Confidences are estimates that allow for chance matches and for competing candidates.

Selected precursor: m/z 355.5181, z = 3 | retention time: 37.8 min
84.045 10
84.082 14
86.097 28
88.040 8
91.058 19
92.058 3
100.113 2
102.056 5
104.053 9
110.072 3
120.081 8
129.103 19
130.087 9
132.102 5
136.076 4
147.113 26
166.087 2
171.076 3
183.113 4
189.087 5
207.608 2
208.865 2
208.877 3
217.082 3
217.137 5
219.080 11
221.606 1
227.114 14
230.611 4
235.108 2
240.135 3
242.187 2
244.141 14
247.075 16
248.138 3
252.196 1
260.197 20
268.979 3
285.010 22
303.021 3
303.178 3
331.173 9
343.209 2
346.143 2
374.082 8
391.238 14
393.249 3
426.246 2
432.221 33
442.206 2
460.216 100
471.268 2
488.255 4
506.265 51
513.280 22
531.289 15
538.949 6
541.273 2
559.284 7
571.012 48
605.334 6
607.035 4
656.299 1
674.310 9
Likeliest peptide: SRSEVDMLK 99%
Modified residues: none
Molecular formula: C43H77N13O16S
Precursor error: -0.7 ppm
Matched intensity: 71%
Cleavages seen: 7 of 8
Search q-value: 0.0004
Order not fixed by the main ion series: S1-R2
Ion assignments: 84.05 is imm E-H2O; 84.08 is imm K-NH3; 86.10 is imm L/I; 88.04 is imm D; 102.06 is imm E; 104.05 is imm M; 129.10 is y1-H2O; 130.09 is y1-NH3; 147.11 is y1; 189.09 is internal SE-CO; 217.08 is internal SE; 219.08 is internal DM-CO; 221.61 is b4-H2O(2+); 227.11 is b2-NH3; 230.61 is b4(2+); 242.19 is y2-H2O; 244.14 is b2; 247.08 is internal DM; 260.20 is y2; 303.18 is a3; 331.17 is b3; 346.14 is internal VDM; 391.24 is y3; 432.22 is a4; 442.21 is b4-H2O; 460.22 is b4; 488.26 is y4-H2O; 506.27 is y4; 531.29 is a5; 541.27 is b5-H2O; 559.28 is b5; 605.33 is y5; 656.30 is b6-H2O; 674.31 is b6

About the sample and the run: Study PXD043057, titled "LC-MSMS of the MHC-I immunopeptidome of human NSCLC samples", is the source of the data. The sample analysed here came from Homo sapiens. The sample: material: lung tumor tissue; clinical group: non-small cell lung carcinoma; extract: MHC class I immunoprecipitation (W6/32), eluted peptides. No enzymatic digestion preceded the measurement of these peptides. Recorded on orbitrap.